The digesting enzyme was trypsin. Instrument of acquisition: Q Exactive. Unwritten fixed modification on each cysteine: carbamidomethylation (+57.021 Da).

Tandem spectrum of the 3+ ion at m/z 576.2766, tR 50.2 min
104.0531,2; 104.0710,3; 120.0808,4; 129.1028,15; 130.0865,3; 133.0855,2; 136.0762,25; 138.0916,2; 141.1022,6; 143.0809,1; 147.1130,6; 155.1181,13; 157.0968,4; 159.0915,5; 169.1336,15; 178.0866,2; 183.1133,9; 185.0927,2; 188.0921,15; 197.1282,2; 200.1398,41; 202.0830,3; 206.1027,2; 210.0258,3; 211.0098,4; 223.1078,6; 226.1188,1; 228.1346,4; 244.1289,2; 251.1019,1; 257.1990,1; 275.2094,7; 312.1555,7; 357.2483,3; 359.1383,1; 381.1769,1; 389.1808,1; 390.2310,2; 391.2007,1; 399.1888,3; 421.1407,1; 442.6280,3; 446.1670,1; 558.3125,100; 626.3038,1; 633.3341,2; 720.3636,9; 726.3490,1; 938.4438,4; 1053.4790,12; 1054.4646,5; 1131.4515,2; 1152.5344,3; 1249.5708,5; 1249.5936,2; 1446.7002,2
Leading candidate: NIYSPVDSMSGWDKK
Confidence: 99%
Bond coverage: 11 of 14 | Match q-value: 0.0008 | From protein: Uncharacterized protein (HMPREF9195_00920, A0AA87NTH5) | Position in protein: 531-545 | Observed mass: 1725.808 Da
Ions assigned:
immonium M 104.05
y1-H2O 129.10
y1-NH3 130.09
immonium Y 136.08
y1 147.11
int. SP-CO 157.10
immonium W 159.09
int. PV-CO 169.13
int. SP 185.09
int. PV 197.13
a2 200.14
int. YS-CO 223.11
b2 228.13
int. DK 244.13
int. YS 251.10
y2-H2O 257.20
y2 275.21
int. PVD 312.16
int. GWD 359.14
y3 390.23
b3 391.20
int. SPVD 399.19
int. DSMS 421.14
int. SGWD 446.17
y4-H2O 558.31
y5 633.33
y6 720.36
y8 938.44
y9 1053.48
y10 1152.53
y11 1249.59